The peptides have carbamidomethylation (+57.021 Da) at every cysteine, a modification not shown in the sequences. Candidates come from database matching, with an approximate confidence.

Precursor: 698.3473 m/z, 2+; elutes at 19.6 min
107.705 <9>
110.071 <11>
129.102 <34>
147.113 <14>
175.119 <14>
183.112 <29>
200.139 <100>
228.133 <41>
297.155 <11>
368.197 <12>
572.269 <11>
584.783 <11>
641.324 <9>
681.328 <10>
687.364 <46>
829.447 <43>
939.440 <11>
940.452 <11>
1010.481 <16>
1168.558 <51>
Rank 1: NLSAADHPTVQDK (prob. 99%)
Elemental formula: C58H94N18O22
Calculated mass: 1394.6790 Da
Backbone bonds with an ion: 7 of 12
From protein: Methylosome protein 50 (A0A7M7G125)
Species: Nasonia vitripennis
Order taken from the database: S3-A4, P8-D12
Peak annotations:
ion	m/z
Imm-H	110.071
y1-18	129.102
y1	147.113
a2	200.139
b2	228.133
b3-18	297.155
b4-18	368.197
b6	572.269
y11^2	584.783
y12^2	641.324
y6	687.364
y8	939.440
y9	1010.481
y11	1168.558

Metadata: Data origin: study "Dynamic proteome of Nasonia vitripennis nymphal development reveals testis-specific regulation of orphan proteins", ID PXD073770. Material from Nasonia vitripennis was analysed. Protease for the digest: trypsin. Note that the instrument was Q Exactive HF.